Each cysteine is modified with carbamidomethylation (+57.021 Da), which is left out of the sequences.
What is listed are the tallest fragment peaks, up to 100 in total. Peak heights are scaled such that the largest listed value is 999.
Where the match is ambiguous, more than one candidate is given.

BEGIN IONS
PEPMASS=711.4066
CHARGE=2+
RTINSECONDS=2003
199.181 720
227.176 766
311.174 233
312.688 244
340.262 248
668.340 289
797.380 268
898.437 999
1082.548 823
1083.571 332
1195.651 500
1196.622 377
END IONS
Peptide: LIIALTETGYTAR (0.90)
Modified residues: none
Formula: C64H108N16O20
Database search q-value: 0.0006
Precursor neutral mass: 1420.799 Da
Termini: one end was not made by the enzyme
Fragment matches: 199.181 a2 | 227.176 b2 | 340.262 b3 | 668.340 y6 | 797.380 y7 | 898.437 y8 | 1082.548 y10 | 1195.651 y11

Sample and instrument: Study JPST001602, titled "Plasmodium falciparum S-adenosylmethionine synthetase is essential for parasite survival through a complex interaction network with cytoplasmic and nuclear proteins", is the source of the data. Sample conditions: organism: Plasmodium falciparum; strain: NF54; extract: streptavidin pull-down of biotinylated proteins; method: nanoLC-MS/MS Orbitrap Exploris 480 DDA positive mode. The enzyme used for digestion was trypsin. The experiment used HCD for fragmentation.